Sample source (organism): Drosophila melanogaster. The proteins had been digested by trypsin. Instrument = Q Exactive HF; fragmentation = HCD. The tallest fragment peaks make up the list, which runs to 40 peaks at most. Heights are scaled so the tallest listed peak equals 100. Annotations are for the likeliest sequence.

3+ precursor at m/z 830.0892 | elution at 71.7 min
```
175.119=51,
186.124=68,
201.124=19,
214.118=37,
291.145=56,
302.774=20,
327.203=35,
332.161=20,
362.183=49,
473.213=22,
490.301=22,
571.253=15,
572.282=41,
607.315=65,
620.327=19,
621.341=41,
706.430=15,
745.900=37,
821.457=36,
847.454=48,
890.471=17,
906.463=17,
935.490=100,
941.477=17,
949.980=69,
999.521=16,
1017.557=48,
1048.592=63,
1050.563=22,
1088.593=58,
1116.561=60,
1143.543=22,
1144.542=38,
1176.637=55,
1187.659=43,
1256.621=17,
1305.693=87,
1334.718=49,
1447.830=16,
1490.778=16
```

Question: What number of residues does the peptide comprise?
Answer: Residue count: 23.

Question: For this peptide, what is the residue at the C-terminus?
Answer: Arginine (R).

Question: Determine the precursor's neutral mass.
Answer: 2487.246 Da, where the mass equals 3 times (m/z − 1.00728).

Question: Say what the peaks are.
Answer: 175.119 (y(1) +R); 490.301 (y(4) +TTL); 621.341 (y(5) +M); 821.457 (y(7) +SL); 935.490 (y(8) +N); 1048.592 (y(9) +L); 1176.637 (y(10) +Q); 1305.693 (y(11) +E); 1490.778 (y(12) +K(cam)); 745.900 (y(12) 2+); 906.463 (y(15) 2+ +SAY); 949.980 (y(16) 2+ +S); 999.521 (y(17) 2+ +V); 186.124 (y(3)-H2O 2+); 941.477 (y(16)-NH3 2+); 473.213 (b(6)-H2O); 572.282 (b(7)-H2O); 201.124 (internal-TV)

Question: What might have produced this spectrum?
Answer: {"GGGFATVSSAYK(cam)EQLNSLMTTLR": "85%"}